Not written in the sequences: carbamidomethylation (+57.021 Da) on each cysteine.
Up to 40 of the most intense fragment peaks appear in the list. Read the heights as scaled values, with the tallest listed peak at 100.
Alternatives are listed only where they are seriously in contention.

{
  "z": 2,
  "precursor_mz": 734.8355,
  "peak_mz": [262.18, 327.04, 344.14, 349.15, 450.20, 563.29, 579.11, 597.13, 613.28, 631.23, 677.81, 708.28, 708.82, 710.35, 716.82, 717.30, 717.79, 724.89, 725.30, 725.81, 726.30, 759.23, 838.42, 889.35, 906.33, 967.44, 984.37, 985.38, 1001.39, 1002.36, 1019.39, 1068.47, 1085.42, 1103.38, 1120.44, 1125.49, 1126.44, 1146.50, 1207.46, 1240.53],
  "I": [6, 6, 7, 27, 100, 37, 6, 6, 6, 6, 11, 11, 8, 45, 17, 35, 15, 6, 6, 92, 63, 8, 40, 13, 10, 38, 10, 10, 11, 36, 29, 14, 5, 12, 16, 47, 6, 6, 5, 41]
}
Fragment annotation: y2 262.18 | b3-NH3 327.04 | b3 344.14 | y3 349.15 | y4 450.20 | y5 563.29 | b6-H2O 613.28 | b6 631.23 | y12++ 677.81 | y6 710.35 | precursor-H2O++ 725.81 | b7 759.23 | y7 838.42 | b8-NH3 889.35 | b8 906.33 | y8 967.44 | b9-H2O 1001.39 | b9-NH3 1002.36 | b9 1019.39 | y9 1068.47 | b10-NH3 1103.38 | b10 1120.44 | y10 1125.49 | y10 isotope 1126.44 | b11 1207.46 | y11 1240.53
ID: NNDGTEQFITSSR
P(correct): 0.99
Modified residues: none; Formula: C59H93N19O25; Precursor mass error: -1.7 ppm; Bonds covered: 11 of 12

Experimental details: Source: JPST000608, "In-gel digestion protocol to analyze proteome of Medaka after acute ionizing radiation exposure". Adult wild-type Medaka were either sham-exposed or acutely exposed to 0.5 Gy of caesium-137 gamma radiation, then dissected 24 h later into carcasses, organs and intestines. Tissue proteomes were compared by SDS-PAGE lane fractionation, in-gel tryptic digestion and LC-MS/MS to find radiation-responsive proteins. The protease used was trypsin. MS2 resolution: low (0.5 m/z tolerance).